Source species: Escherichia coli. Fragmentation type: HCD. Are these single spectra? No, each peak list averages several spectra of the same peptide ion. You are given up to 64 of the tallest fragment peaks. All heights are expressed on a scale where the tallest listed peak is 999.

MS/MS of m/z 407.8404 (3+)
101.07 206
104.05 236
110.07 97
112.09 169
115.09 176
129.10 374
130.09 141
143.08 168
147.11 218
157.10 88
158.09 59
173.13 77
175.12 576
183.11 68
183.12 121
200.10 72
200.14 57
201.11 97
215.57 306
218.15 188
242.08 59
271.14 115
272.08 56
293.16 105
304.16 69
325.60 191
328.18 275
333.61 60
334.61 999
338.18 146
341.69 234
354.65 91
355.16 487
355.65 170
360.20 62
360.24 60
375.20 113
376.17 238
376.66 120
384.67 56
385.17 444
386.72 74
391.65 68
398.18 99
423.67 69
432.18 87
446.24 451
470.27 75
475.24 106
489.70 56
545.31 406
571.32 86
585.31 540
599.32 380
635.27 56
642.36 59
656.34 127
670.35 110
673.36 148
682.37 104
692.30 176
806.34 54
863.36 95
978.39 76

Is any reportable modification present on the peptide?
Yes, the following: carbamidomethylation on C8.

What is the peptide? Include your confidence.
* VGSDGNGC(+57.02)HYR (99%)

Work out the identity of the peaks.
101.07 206 none
104.05 236 none
110.07 97 Imm-H
112.09 169 Imm-R-NH3
115.09 176 none
129.10 374 a2
130.09 141 none
143.08 168 none
147.11 218 none
157.10 88 b2
158.09 59 y1-NH3
173.13 77 none
175.12 576 y1
183.11 68 none
183.12 121 none
200.10 72 none
200.14 57 none
201.11 97 none
215.57 306 none
218.15 188 none
242.08 59 none
271.14 115 none
272.08 56 none
293.16 105 none
304.16 69 none
325.60 191 none
328.18 275 none
333.61 60 none
334.61 999 none
338.18 146 y2
341.69 234 none
354.65 91 none
355.16 487 none
355.65 170 none
360.20 62 none
360.24 60 none
375.20 113 none
376.17 238 none
376.66 120 none
384.67 56 none
385.17 444 none
386.72 74 none
391.65 68 none
398.18 99 none
423.67 69 y7-NH3(2+)
432.18 87 y7(2+)
446.24 451 none
470.27 75 none
475.24 106 y3
489.70 56 y8(2+)
545.31 406 none
571.32 86 none
585.31 540 none
599.32 380 none
635.27 56 y4
642.36 59 none
656.34 127 none
670.35 110 none
673.36 148 none
682.37 104 none
692.30 176 y5
806.34 54 y6
863.36 95 y7
978.39 76 y8

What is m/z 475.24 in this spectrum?
The ion at m/z 475.24 is y3, corresponding to the last 3 residues (HYR), charge 1+.